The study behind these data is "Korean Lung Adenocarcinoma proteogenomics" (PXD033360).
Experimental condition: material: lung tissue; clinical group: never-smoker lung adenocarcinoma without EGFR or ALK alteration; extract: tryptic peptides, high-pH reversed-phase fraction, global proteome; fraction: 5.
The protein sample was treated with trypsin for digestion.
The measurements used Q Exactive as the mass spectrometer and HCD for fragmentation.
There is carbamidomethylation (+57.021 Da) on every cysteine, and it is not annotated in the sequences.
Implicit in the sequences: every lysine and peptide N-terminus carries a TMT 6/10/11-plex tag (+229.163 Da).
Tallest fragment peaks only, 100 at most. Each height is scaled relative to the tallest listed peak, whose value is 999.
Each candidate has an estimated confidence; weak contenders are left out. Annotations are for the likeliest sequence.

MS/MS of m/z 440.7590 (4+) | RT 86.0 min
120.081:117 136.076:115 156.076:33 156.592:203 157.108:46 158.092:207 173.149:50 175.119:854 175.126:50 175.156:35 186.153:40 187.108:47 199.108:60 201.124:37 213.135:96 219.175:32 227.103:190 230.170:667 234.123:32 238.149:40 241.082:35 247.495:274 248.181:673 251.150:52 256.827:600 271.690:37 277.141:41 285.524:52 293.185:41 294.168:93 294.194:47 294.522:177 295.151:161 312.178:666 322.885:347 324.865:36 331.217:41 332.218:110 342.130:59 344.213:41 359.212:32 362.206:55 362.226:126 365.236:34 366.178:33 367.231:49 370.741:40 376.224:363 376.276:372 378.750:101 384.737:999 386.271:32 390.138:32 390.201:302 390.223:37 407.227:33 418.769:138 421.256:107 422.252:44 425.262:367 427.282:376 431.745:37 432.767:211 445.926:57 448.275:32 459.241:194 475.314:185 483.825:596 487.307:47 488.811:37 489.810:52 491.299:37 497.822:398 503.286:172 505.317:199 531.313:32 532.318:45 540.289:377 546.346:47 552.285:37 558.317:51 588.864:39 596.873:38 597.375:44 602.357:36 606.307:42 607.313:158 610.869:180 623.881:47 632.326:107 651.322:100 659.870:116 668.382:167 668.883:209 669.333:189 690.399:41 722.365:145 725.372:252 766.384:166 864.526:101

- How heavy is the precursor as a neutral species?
  From (m/z − 1.00728) × 4 we get 1759.007 Da.

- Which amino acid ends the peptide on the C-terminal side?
  Arginine, i.e. R.

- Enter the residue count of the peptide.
  Number of residues: 12.

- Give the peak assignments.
  175.12 y1 +R; 312.18 y2 +H; 156.59 y2++; 425.26 y3 +L; 213.14 y3++; 540.29 y4 +D; 669.33 y5 +E; 766.38 y6 +P; 386.27 b1 +R; 271.69 b2++ +R; 384.74 b4++ +PE; 256.83 b4+++; 294.52 b5+++ +L; 497.82 b6++ +I; 332.22 b6+++; 546.35 b7++ +P; 610.87 b8++ +E; 668.38 b9++ +D; 445.93 b9+++; 157.11 y1-H2O; 158.09 y1-NH3; 294.17 y2-H2O; 295.15 y2-NH3; 651.32 y5-H2O; 376.22 b4-NH3++; 864.53 b5-NH3; 432.77 b5-NH3++; 602.36 b8-NH3++; 659.87 b9-NH3++; 199.11 int(PE-CO); 227.10 int(PE); 251.15 int(LH); 342.13 int(PED); 366.18 int(DLH); 230.17 whole tag; 668.88 b9++ isotope

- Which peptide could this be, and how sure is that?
  RRPELIPEDLHR
How sure: 0.99

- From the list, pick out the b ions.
  b1, b2, b4, b5, b6, b7, b8 and b9.

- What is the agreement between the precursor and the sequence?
  +0.7 ppm, based on a calculated m/z of 440.7587.

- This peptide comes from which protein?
  Rho guanine nucleotide exchange factor 12 (ARHGEF12, Q9NZN5), residues 451 to 462.